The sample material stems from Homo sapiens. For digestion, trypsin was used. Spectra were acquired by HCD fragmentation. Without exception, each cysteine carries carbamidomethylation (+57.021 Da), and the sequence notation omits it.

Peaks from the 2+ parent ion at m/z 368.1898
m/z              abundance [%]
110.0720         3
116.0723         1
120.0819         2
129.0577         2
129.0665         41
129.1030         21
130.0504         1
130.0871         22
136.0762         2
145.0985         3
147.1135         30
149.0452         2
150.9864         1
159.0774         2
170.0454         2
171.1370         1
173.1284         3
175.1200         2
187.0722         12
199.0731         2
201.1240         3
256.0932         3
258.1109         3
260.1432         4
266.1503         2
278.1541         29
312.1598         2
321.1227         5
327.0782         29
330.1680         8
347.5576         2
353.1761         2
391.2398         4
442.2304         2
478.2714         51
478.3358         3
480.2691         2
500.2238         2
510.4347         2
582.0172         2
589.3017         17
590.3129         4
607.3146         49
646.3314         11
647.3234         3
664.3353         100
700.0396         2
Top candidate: AGESLMK, probability 99%
Monoisotopic mass: 734.3633 Da; Precursor error: +2.4 ppm; Intensity explained: 81%; Measured neutral mass: 734.365 Da
Assigned peaks: y1 = 147.1135, y2 = 278.1541, y3 = 391.2398, y4 = 478.2714, y5 = 607.3146, y6 = 664.3353, b2 = 129.0665, b3 = 258.1109, y1-H2O = 129.1030, y1-NH3 = 130.0871, y2-H2O = 260.1432, y5-H2O = 589.3017, y6-H2O = 646.3314, internal GE-CO = 159.0774, internal SL-CO = 173.1284, internal GE = 187.0722, internal SL = 201.1240, internal ESL = 330.1680